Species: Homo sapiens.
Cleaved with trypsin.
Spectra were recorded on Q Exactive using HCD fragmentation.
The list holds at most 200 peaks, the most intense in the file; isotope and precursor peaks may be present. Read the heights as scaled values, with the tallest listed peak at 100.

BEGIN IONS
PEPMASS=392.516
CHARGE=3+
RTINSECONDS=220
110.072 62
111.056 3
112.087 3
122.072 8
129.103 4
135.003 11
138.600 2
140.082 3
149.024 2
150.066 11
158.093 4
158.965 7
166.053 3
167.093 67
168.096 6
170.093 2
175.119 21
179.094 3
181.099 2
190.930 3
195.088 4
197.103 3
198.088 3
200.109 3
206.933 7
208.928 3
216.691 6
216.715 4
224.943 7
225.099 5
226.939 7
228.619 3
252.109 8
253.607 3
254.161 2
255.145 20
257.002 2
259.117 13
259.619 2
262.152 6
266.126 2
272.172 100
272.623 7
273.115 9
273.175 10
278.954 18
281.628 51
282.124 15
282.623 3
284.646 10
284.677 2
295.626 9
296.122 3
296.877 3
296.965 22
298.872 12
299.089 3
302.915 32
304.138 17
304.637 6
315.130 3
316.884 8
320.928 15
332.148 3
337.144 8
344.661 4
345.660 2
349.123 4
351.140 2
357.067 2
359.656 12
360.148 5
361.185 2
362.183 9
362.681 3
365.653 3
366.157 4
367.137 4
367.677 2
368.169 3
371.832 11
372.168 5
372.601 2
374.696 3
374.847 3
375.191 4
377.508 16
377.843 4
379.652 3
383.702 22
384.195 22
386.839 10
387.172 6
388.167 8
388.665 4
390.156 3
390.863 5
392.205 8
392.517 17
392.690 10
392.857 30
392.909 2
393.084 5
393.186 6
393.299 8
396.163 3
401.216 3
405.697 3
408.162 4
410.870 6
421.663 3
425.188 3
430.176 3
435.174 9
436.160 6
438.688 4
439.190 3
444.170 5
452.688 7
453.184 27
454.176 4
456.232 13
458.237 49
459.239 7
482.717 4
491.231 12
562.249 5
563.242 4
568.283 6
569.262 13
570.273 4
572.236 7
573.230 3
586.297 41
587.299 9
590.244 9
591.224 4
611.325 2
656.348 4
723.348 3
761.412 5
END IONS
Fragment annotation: 175.119: y1; 272.172: y2; 401.216: y3; 458.237: y4; 586.297: y5; 723.348: y6; 362.183: y6++; 405.697: y7++; 491.231: y9++; 195.088: b1; 252.109: b2; 366.157: b3; 453.184: b4; 590.244: b5; 295.626: b5++; 359.656: b6++; 388.167: b7++; 452.688: b8++; 158.093: y1-NH3; 254.161: y2-H2O; 255.145: y2-NH3; 568.283: y5-H2O; 569.262: y5-NH3; 284.646: y5-H2O++; 482.717: y9-NH3++; 349.123: b3-NH3; 435.174: b4-H2O; 436.160: b4-NH3; 572.236: b5-H2O; 351.140: b6-NH3++; 379.652: b7-NH3++; 444.170: b8-NH3++; 167.093: a1; 425.188: a4; 562.249: a5; 386.839: prec-NH3+++; 392.517: prec+++; 197.103: int(SH-CO); 225.099: int(SH); 266.126: int(HQ); 315.130: int(QGE); 396.163: int(GNSH); 110.072: H immonium; 112.087: R-NH3 immonium; 168.096: a1 isotope; 273.175: y2 isotope; 362.681: y6++ isotope; 387.172: prec-NH3+++ isotope; 459.239: y4 isotope; 587.299: y5 isotope
Ranking: {"(cam)-HGNSHQGEPR": "50%", "H(cam)GNSHQGEPR": "40%"}
Positional isomers that this scan does not fully resolve.
Organism: Homo sapiens